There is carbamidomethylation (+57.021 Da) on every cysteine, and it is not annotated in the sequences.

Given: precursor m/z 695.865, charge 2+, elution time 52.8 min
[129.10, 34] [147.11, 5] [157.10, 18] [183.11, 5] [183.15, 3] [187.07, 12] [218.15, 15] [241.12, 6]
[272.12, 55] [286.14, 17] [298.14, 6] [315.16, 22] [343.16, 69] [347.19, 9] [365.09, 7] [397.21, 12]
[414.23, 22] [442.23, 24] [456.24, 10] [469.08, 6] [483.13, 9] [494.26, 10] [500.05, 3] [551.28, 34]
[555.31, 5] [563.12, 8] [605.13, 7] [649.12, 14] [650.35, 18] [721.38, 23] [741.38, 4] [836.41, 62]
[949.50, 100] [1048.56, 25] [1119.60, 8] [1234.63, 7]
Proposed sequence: GVDAVIDAVGFEAK (confidence 99%)
Modified residues: none
Theoretical neutral mass: 1389.7140 Da
Intensity explained: 86%
Neutral mass: 1389.715 Da
Fragment annotation:
147.11	y1
218.15	y2
347.19	y3
494.26	y4
551.28	y5
650.35	y6
721.38	y7
836.41	y8
949.50	y9
1048.56	y10
1119.60	y11
1234.63	y12
157.10	b2
272.12	b3
343.16	b4
442.23	b5
555.31	b6
741.38	b8
129.10	a2
315.16	a4
414.23	a5
187.07	internal DA
286.14	internal VDA

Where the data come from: The protease here was trypsin. The fragmentation method was HCD, and the measurements were made on Orbitrap Fusion Lumos.